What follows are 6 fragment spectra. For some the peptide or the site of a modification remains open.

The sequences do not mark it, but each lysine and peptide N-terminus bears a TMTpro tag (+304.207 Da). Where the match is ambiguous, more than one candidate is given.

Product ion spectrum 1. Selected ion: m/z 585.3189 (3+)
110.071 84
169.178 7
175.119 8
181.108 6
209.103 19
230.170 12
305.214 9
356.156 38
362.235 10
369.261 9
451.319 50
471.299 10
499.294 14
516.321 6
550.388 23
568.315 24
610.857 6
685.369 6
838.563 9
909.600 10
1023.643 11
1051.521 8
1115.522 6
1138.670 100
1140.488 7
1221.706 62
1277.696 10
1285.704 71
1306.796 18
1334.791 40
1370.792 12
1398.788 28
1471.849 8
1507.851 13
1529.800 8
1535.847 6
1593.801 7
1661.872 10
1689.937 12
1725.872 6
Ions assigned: y3 +HAE = 356.16, b1^2+ +K = 369.26, b2 +T = 838.56, b3 +A = 909.60, b4 +N = 1023.64, b5 +D = 1138.67, b6 +M[+15.9949] = 1285.70, b7 +I = 1398.79, b8 +H = 1535.85, b6-64 = 1221.71, b7-64 = 1334.79, b8-64 = 1471.85, a7 = 1370.79, a8 = 1507.85, internal HA-28 = 181.11, internal HA = 209.10, immonium H = 110.07, cleaved tag = 305.21
Suggested sequence: KTANDM[+15.9949]IHAE (very high, 99%)
Chemical formula: C62[13C]14H126N16[15N]4O24S
Species: Mus musculus

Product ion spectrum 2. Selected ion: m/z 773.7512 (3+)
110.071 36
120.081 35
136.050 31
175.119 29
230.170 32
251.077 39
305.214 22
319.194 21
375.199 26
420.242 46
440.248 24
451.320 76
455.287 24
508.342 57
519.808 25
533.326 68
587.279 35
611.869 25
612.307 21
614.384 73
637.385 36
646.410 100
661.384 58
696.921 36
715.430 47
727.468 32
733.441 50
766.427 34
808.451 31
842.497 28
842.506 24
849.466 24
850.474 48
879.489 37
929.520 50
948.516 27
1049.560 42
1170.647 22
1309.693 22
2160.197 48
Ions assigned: y1 +K = 451.32, y2 +Y = 614.38, y3 +I = 727.47, y4 +D = 842.50, y5 +S = 929.52, b1 +D = 420.24, b2 +L = 533.33, b3 +I = 646.41, b4 +S = 733.44, b4-18 = 715.43, immonium H = 110.07, immonium F = 120.08, cleaved tag = 305.21
Suggested sequence: DLISH[+15.9949]DELFSDIYK (moderate, 70%)

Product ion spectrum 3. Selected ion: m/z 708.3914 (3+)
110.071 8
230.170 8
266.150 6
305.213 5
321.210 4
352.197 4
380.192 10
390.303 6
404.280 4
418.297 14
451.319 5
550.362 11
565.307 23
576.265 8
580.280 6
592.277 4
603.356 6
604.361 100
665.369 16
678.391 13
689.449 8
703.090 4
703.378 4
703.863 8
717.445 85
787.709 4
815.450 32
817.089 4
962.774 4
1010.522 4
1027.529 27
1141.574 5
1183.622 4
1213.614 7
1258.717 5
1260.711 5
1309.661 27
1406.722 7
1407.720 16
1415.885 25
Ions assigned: y5 = 565.31, y6 +I = 678.39, y7 +H = 815.45, y9 +PD = 1027.53, y10 +N = 1141.57, y12 +PA = 1309.66, y13 +P = 1406.72, y13^2+ = 703.86, b1 +I = 418.30, b3 +AD = 604.36, b4 +L = 717.45, a1 = 390.30, a4 = 689.45, internal PPA = 266.15, internal PPAN = 380.19, immonium H = 110.07, cleaved tag = 305.21
Suggested sequence: IADLPPANPDHIGGYRL (very high, 99%)
Chemical formula: C90[13C]7H152N24[15N]2O27
Species: Mus musculus

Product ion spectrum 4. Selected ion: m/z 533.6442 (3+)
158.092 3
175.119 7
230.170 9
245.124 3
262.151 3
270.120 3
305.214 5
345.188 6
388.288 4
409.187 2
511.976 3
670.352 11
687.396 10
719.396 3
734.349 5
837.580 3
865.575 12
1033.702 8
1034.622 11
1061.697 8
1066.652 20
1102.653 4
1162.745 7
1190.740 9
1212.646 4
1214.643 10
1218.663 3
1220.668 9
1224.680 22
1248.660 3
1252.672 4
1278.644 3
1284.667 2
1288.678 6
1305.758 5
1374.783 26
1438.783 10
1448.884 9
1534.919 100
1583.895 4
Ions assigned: y1 +R = 175.12, y2 +S = 262.15, y3 +M[+15.9949] = 409.19, y6 +PVE = 734.35, b2 +QK = 865.58, b4 +PV = 1061.70, b5 +E = 1190.74, y1-17 = 158.09, y2-17 = 245.12, y3-64 = 345.19, y6-64 = 670.35, y7-64 = 1102.65, a2 = 837.58, a4 = 1033.70, a5 = 1162.75, cleaved tag = 305.21
Suggested sequence: QKPVEM[+15.9949]SR (high, 90%)
Chemical formula: C56[13C]14H121N15[15N]4O20S
Species: Mus musculus

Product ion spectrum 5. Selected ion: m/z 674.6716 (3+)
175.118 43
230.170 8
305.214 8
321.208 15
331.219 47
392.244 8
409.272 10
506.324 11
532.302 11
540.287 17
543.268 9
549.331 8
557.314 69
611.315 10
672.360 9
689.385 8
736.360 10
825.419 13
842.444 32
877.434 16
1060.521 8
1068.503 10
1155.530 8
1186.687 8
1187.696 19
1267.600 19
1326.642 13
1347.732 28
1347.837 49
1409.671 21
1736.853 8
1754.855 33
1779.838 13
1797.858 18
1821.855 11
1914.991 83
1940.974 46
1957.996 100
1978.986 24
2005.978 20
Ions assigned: y1 +R = 175.12, y2 +R = 331.22, y4 +PE = 557.31, y7 +GVE = 842.44, y10^2+ +GGE = 543.27, y13 +GPS = 1326.64, b1 +S = 392.24, y4-17 = 540.29, y7-17 = 825.42, y10-17 = 1068.50, y11-17 = 1155.53, y14-64 = 1409.67, cleaved tag = 305.21
Suggested sequence: SRM[+15.9949]GPSGGEGVEPERR isolated at M+1 (moderate, 70%); or SRMGP[+15.9949]SGGEGVEPERR isolated at M+1 (very low, 10%)
The doubt is over which residue is modified.
Species: Mus musculus

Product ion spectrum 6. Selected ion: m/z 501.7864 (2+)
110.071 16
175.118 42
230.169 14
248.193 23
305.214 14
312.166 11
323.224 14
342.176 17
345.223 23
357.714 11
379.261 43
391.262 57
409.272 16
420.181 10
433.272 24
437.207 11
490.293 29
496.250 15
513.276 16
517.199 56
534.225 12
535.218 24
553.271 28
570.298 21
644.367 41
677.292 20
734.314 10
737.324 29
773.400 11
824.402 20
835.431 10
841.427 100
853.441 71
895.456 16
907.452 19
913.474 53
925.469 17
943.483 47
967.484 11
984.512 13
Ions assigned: y1 +R = 175.12, y5 = 513.28, y6 +G = 570.30, b1 +Q = 433.27, b2 +G = 490.29, b4 +PG = 644.37, y3-17 = 342.18, y5-17 = 496.25, y6-17 = 553.27, cleaved tag = 305.21
Suggested sequence: QGPGPSR (low, 60%)

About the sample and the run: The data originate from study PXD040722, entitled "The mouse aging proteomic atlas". The material is from Mus musculus. The digest was prepared with trypsin. The data come from Orbitrap Fusion Lumos.